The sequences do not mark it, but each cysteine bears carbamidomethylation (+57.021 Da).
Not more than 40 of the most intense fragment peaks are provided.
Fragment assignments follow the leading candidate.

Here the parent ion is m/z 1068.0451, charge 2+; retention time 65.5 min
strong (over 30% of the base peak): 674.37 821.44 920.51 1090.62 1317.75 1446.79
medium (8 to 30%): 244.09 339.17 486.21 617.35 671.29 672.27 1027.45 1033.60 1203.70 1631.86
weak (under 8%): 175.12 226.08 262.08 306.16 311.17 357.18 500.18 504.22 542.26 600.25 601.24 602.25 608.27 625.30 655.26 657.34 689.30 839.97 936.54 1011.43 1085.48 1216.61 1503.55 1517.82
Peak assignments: y1 = 175.12, b2-18 = 226.08, b2 = 244.09, y2 = 306.16, b3-18 = 339.17, b3 = 357.18, b4-18 = 486.21, b4 = 504.22, b5-18 = 600.25, b5-17 = 601.24, y5 = 617.35, b6-64 = 625.30, y6-17 = 657.34, b6-18 = 671.29, b6-17 = 672.27, y6 = 674.37, b6 = 689.30, y7 = 821.44, y8 = 920.51, b9-18 = 1027.45, y9 = 1033.60, b10-17 = 1085.48, y10 = 1090.62, y11 = 1203.70, y12 = 1317.75, y13 = 1446.79, y14 = 1517.82, y15 = 1631.86
Proposed sequence: ENLM[+15.9949]NAENLGIVFGPTLMR
Probability correct: 99%
Calculated monoisotopic mass: 2134.0551 Da
Bond coverage: 15 of 18
Source protein: N-chimaerin (CHN1, P15882)
Position in protein: 410-428
Organism: Homo sapiens

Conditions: Source species: Homo sapiens. Cleavage enzyme: trypsin. Which fragmentation method? HCD.